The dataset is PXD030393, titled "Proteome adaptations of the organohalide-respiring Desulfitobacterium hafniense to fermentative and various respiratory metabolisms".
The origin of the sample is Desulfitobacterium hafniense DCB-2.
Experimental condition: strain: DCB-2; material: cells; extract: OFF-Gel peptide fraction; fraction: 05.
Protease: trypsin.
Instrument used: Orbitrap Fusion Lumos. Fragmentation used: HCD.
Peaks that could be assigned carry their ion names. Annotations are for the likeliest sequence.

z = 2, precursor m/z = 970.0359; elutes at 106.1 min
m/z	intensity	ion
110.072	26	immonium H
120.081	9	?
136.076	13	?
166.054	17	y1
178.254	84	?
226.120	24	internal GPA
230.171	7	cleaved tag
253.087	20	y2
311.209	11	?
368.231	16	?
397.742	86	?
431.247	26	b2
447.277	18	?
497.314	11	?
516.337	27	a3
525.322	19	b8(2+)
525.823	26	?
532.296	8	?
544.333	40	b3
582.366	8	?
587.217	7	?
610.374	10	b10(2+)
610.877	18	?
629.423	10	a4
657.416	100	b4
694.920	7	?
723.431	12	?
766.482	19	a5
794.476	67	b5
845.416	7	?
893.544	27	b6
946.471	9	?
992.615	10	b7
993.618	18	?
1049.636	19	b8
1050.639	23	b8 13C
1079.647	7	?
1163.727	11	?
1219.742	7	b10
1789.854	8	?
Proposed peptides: {"(+229.16)-SNILHVVGLGPAGLESM(+15.99)": 0.99}
Chemical formula: C82[13C]4H144N21[15N]O26S | Calculated mass: 1938.0447 Da | Precursor error: +6.4 ppm | Share of listed intensity explained: 56% | From protein: MazG family protein (Dhaf_0134, B8FZC0) | Order taken from the database: S1-N2, L9-G10, P11-E15